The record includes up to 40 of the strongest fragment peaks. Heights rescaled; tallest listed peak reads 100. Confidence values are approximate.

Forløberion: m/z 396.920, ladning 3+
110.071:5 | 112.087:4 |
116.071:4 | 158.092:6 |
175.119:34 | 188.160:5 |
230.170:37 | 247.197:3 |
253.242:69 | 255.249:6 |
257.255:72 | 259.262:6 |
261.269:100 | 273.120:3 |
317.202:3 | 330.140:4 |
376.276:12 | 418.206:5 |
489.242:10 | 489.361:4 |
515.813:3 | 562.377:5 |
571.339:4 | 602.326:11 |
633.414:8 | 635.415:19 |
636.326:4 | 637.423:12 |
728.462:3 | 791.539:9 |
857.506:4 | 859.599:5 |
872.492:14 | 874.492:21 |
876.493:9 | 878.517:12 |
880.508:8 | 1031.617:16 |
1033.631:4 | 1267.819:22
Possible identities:
* (tmt)-K(tmt)IAAGDR, good, 90%
Modifications: a TMT 6/10/11-plex tag on the N-terminus and a TMT 6/10/11-plex tag on K1 | Explained intensity: 19% | Bond coverage: 4 of 6 | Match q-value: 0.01 | From protein: UDP-glucose:glycoprotein glucosyltransferase (MGAL_10B055210, A0A8B6CDP2) | Position in protein: 1396-1402 | Protein's organism: Mytilus galloprovincialis
Annotated peaks: 112.087 is immonium R-NH3 | 158.092 is y1-NH3+ | 175.119 is y1+ | 230.170 is tag ion | 273.120 is y2-NH3+ | 330.140 is y3-NH3+ | 418.206 is y4+ | 489.242 is y5+ | 602.326 is y6+

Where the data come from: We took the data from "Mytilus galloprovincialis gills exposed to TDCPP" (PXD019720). The sample derives from Mytilus galloprovincialis. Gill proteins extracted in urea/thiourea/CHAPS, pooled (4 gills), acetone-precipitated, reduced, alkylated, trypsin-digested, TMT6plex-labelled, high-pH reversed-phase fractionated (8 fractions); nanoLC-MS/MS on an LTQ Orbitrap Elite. Conditions of this sample: run type: fraction series; material: gills; mixed conditions: control, solvent control (acetone) and TDCPP 10 µg/L at 7 and 28 days; extract: high pH reversed-phase peptide fraction; fraction: fraction 6. For digestion, trypsin was used. Spectra from LTQ Orbitrap Elite.